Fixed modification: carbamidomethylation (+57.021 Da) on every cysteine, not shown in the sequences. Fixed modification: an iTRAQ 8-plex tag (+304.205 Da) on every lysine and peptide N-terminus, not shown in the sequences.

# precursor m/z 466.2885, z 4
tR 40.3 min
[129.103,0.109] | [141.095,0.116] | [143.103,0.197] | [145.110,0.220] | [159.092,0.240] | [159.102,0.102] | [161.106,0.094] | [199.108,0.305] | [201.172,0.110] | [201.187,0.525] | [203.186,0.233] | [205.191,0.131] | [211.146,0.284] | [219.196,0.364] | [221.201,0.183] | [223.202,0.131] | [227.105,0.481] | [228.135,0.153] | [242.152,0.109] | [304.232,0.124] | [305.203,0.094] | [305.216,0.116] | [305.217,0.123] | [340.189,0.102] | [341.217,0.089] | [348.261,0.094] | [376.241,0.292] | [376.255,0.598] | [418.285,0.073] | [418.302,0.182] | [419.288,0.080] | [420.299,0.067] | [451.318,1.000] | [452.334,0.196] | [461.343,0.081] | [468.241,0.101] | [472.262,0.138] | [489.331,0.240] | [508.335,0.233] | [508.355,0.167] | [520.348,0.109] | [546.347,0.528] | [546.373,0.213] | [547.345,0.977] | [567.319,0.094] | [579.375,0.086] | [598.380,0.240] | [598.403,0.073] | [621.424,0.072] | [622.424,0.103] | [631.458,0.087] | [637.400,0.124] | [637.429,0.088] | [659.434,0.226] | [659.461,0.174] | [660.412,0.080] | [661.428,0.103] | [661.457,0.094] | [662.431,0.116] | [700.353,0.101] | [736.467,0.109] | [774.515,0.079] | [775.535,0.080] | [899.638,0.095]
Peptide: ALGLPEIQVWK
Confidence in the match: confident, 99%
Other candidates: nothing close
Molecular formula: C74[13C]14H144N20[15N]2O21
Calculated mass: 1861.1287 Da
Matched intensity: 29%
Bonds covered: 7 of 10
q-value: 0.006
Stretches of unproven order: P5-Q8
Fragment assignments:
[129.103,0.109] [n/a] | [141.095,0.116] [n/a] | [143.103,0.197] [n/a] | [145.110,0.220] [n/a] | [159.092,0.240] [imm. W] | [159.102,0.102] [n/a] | [161.106,0.094] [n/a] | [199.108,0.305] [n/a] | [201.172,0.110] [n/a] | [201.187,0.525] [n/a] | [203.186,0.233] [n/a] | [205.191,0.131] [n/a] | [211.146,0.284] [n/a] | [219.196,0.364] [n/a] | [221.201,0.183] [n/a] | [223.202,0.131] [n/a] | [227.105,0.481] [n/a] | [228.135,0.153] [n/a] | [242.152,0.109] [n/a] | [304.232,0.124] [n/a] | [305.203,0.094] [n/a] | [305.216,0.116] [n/a] | [305.217,0.123] [n/a] | [340.189,0.102] [internal LPE] | [341.217,0.089] [internal IQV] | [348.261,0.094] [a1] | [376.241,0.292] [n/a] | [376.255,0.598] [b1] | [418.285,0.073] [n/a] | [418.302,0.182] [n/a] | [419.288,0.080] [n/a] | [420.299,0.067] [n/a] | [451.318,1.000] [y1] | [452.334,0.196] [n/a] | [461.343,0.081] [a2] | [468.241,0.101] [internal PEIQ] | [472.262,0.138] [n/a] | [489.331,0.240] [b2] | [508.335,0.233] [n/a] | [508.355,0.167] [n/a] | [520.348,0.109] [n/a] | [546.347,0.528] [b3] | [546.373,0.213] [n/a] | [547.345,0.977] [n/a] | [567.319,0.094] [n/a] | [579.375,0.086] [n/a] | [598.380,0.240] [n/a] | [598.403,0.073] [n/a] | [621.424,0.072] [n/a] | [622.424,0.103] [n/a] | [631.458,0.087] [n/a] | [637.400,0.124] [y2] | [637.429,0.088] [n/a] | [659.434,0.226] [b4] | [659.461,0.174] [n/a] | [660.412,0.080] [n/a] | [661.428,0.103] [n/a] | [661.457,0.094] [n/a] | [662.431,0.116] [n/a] | [700.353,0.101] [n/a] | [736.467,0.109] [y3] | [774.515,0.079] [n/a] | [775.535,0.080] [n/a] | [899.638,0.095] [n/a]

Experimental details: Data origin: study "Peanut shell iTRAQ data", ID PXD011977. The sample comes from Arachis hypogaea. Conditions of this sample: run type: fraction series; material: shell; extract: high-pH reversed-phase peptide fraction; itraq channels: mixed treatment conditions. The proteins were cleaved with trypsin. MS used: TripleTOF 5600.